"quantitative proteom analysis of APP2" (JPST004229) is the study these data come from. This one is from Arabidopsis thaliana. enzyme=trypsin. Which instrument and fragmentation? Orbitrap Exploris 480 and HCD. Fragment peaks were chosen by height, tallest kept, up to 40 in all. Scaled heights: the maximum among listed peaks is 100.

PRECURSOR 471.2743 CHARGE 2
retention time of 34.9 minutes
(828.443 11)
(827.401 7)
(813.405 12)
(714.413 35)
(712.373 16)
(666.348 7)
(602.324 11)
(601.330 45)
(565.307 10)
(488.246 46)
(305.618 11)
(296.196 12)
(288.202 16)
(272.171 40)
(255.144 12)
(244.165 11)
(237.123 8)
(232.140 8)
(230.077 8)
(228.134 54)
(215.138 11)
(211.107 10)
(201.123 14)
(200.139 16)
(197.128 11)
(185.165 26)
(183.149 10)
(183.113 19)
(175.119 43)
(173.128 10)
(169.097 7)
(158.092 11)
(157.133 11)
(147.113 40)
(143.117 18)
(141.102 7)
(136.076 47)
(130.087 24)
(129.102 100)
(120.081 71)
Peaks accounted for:
y1	175.12
y2	272.17
y4	488.25
y5	601.33
y6	714.41
b2	228.13
y1-NH3	158.09
y2-NH3	255.14
b2-NH3	211.11
a2	200.14
Potential peptides:
1. LNILSEPR	0.99
Monoisotopic mass: 940.5342 Da
Bond coverage: 5 of 7
Precursor neutral mass: 940.534 Da